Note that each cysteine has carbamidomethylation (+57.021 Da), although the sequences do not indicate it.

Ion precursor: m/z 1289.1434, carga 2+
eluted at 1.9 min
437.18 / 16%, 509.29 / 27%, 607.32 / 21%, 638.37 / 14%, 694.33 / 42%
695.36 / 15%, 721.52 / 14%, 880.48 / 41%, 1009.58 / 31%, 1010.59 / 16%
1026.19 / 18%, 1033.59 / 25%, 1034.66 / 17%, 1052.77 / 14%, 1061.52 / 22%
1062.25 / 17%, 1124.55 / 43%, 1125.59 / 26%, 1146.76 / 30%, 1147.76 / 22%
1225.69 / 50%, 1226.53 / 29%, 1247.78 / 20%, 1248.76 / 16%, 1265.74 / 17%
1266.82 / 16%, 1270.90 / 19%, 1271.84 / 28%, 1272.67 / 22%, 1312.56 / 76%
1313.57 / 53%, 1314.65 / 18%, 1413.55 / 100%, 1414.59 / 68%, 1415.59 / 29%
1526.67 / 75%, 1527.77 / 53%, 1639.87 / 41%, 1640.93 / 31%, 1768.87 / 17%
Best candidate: LGLATAPWQLLTSTDEWSGIFDR (99%)
Chemical formula: C118H177N29O36
Intensity explained: 83%
Bond coverage: 13 of 22
Observed mass: 2576.272 Da
Order not fixed by the main ion series: L1-T5, P7-Q9, G19-I20, F21-R23
Fragment annotation: 437.18 = y3; 509.29 = b6-H2O; 607.32 = y5; 694.33 = y6; 695.36 = y6 13C; 880.48 = y7; 1009.58 = y8; 1010.59 = y8 13C; 1026.19 = y17 2+; 1033.59 = b10-H2O; 1052.77 = y18-H2O 2+; 1061.52 = y18 2+; 1124.55 = y9; 1125.59 = y9 13C; 1146.76 = b11-H2O; 1147.76 = b11-H2O 13C; 1225.69 = y10; 1226.53 = y10 13C; 1247.78 = b12-H2O; 1265.74 = b12; 1266.82 = b12 13C; 1312.56 = y11; 1313.57 = y11 13C; 1413.55 = y12; 1414.59 = y12 13C; 1526.67 = y13; 1527.77 = y13 13C; 1639.87 = y14; 1640.93 = y14 13C

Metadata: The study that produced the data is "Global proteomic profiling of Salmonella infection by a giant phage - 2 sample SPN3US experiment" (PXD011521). Cleavage enzyme: trypsin. The spectra were recorded on LTQ Orbitrap Velos. Expect fragment mass errors of up to 0.5 m/z.